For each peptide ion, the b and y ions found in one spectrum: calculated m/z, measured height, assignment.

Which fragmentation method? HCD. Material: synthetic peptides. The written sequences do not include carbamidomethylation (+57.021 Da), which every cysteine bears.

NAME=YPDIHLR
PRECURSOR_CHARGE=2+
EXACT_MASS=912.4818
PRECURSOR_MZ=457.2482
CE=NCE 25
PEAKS
  175.119 | 3 (y1)
  261.123 | 4 (b2)
  269.677 | 2 (y4++)
  288.203 | 3 (y2)
  327.190 | 6 (y5++)
  375.716 | 100 (y6++)
  376.150 | 4 (b3)
  425.262 | 8 (y3)
  489.234 | 1 (b4)
  538.346 | 8 (y4)
  626.293 | 1 (b5)
  653.373 | 24 (y5)
  739.377 | 1 (b6)
  750.426 | 22 (y6)

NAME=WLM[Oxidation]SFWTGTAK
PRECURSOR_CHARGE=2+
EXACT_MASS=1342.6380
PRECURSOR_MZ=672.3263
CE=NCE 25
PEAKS
  147.113 | 5 (y1)
  218.150 | 7 (y2)
  300.171 | 44 (b2)
  319.198 | 3 (y3)
  376.219 | 12 (y4)
  447.206 | 29 (b3)
  477.267 | 19 (y5)
  522.745 | 13 (y9++)
  534.238 | 6 (b4)
  579.287 | 15 (y10++)
  663.346 | 40 (y6)
  681.307 | 4 (b5)
  810.414 | 18 (y7)
  867.386 | 2 (b6)
  897.446 | 62 (y8)
  1044.482 | 100 (y9)
  1157.566 | 18 (y10)

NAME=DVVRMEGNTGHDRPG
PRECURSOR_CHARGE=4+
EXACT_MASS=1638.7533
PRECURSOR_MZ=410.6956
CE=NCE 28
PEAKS
  173.092 | 5 (y2)
  215.103 | 9 (b2)
  291.143 | 21 (y5++)
  319.654 | 8 (y6++)
  329.193 | 8 (y3)
  370.178 | 9 (y7++)
  427.199 | 3 (y8++)
  437.863 | 1 (b12+++)
  442.870 | 13 (y12+++)
  444.220 | 24 (y4)
  451.213 | 2 (b8++)
  455.710 | 7 (y9++)
  475.893 | 100 (y13+++)
  508.916 | 4 (y14+++)
  520.231 | 2 (y10++)
  581.279 | 19 (y5)
  585.751 | 4 (y11++)
  638.300 | 17 (y6)
  656.291 | 1 (b12++)
  713.336 | 1 (y13++)
  739.348 | 4 (y7)
  910.413 | 1 (y9)

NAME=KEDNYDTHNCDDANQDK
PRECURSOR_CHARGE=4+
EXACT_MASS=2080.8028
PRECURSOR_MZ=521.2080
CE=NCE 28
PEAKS
  147.113 | 20 (y1)
  252.624 | 6 (y4++)
  262.140 | 17 (y2)
  373.172 | 25 (b3)
  390.198 | 18 (y3)
  487.215 | 65 (b4)
  504.241 | 76 (y4)
  559.231 | 14 (b9++)
  575.278 | 37 (y5)
  608.736 | 10 (y10++)
  639.246 | 18 (b10++)
  650.278 | 13 (b5)
  659.260 | 18 (y11++)
  690.305 | 22 (y6)
  696.760 | 31 (b11++)
  716.773 | 32 (y12++)
  754.273 | 100 (b12++)
  765.305 | 8 (b6)
  789.792 | 14 (b13++)
  1079.406 | 7 (y9)

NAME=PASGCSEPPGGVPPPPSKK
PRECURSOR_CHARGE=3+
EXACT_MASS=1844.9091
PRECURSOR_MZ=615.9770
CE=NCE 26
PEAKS
  147.113 | 4 (y1)
  169.097 | 4 (b2)
  256.129 | 1 (b3)
  278.676 | 1 (y5++)
  327.203 | 3 (y6++)
  375.729 | 100 (y7++)
  459.293 | 1 (y4)
  473.181 | 2 (b5)
  530.811 | 2 (y11++)
  556.345 | 6 (y5)
  579.338 | 28 (y12++)
  653.398 | 11 (y6)
  689.256 | 23 (b7)
  750.451 | 57 (y7)
  786.309 | 3 (b8)
  839.417 | 6 (y17++)
  874.935 | 2 (y18++)
  963.562 | 1 (y10)
  997.404 | 22 (b11)
  1060.615 | 2 (y11)
  1096.473 | 27 (b12)

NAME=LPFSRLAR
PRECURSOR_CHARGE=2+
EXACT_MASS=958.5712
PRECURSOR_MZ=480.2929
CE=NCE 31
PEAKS
  175.119 | 100 (y1)
  211.144 | 39 (b2)
  246.156 | 6 (y2)
  301.690 | 10 (y5++)
  358.213 | 4 (b3)
  359.240 | 19 (y3)
  375.224 | 14 (y6++)
  393.237 | 4 (b7++)
  601.346 | 16 (b5)
  602.373 | 12 (y5)
  714.430 | 10 (b6)
  785.467 | 46 (b7)

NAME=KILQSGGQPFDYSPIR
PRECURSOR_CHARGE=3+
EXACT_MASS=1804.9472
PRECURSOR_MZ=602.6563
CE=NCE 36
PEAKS
  175.119 | 17 (y1)
  242.186 | 2 (b2)
  355.270 | 9 (b3)
  385.256 | 22 (y3)
  455.261 | 3 (b9++)
  472.288 | 31 (y4)
  483.329 | 3 (b4)
  497.753 | 12 (y8++)
  570.361 | 2 (b5)
  627.382 | 3 (b6)
  635.351 | 77 (y5)
  684.404 | 13 (b7)
  750.378 | 100 (y6)
  812.462 | 39 (b8)
  897.446 | 36 (y7)
  994.499 | 46 (y8)

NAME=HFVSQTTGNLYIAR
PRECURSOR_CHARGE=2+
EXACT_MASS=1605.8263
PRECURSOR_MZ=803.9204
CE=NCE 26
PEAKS
  175.119 | 8 (y1)
  246.156 | 10 (y2)
  285.135 | 70 (b2)
  384.203 | 26 (b3)
  522.303 | 5 (y4)
  599.294 | 7 (b5)
  700.341 | 5 (b6)
  735.391 | 8 (y13++)
  749.430 | 5 (y6)
  801.389 | 8 (b7)
  806.452 | 13 (y7)
  907.500 | 23 (y8)
  1008.547 | 25 (y9)
  1136.606 | 15 (y10)
  1223.638 | 64 (y11)
  1322.706 | 100 (y12)
  1361.685 | 8 (b12)
  1432.722 | 5 (b13)
  1469.775 | 12 (y13)

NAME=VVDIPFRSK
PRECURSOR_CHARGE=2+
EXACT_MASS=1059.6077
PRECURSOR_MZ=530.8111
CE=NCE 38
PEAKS
  147.113 | 5 (y1)
  199.144 | 25 (b2)
  234.145 | 2 (y2)
  314.171 | 49 (b3)
  317.687 | 7 (y5++)
  374.229 | 2 (y6++)
  390.246 | 2 (y3)
  537.314 | 5 (y4)
  634.367 | 100 (y5)
  747.451 | 43 (y6)
  862.478 | 54 (y7)
  961.547 | 7 (y8)

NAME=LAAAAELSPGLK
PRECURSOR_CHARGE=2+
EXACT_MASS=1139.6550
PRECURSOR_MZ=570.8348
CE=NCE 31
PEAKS
  147.113 | 14 (y1)
  185.128 | 96 (b2)
  256.166 | 72 (b3)
  260.197 | 3 (y2)
  317.218 | 2 (y3)
  327.203 | 27 (b4)
  398.240 | 11 (b5)
  407.737 | 7 (y8++)
  414.271 | 62 (y4)
  443.256 | 7 (y9++)
  501.303 | 42 (y5)
  527.282 | 10 (b6)
  614.387 | 42 (y6)
  743.430 | 64 (y7)
  814.467 | 100 (y8)
  885.504 | 56 (y9)
  956.541 | 76 (y10)
  1027.578 | 25 (y11)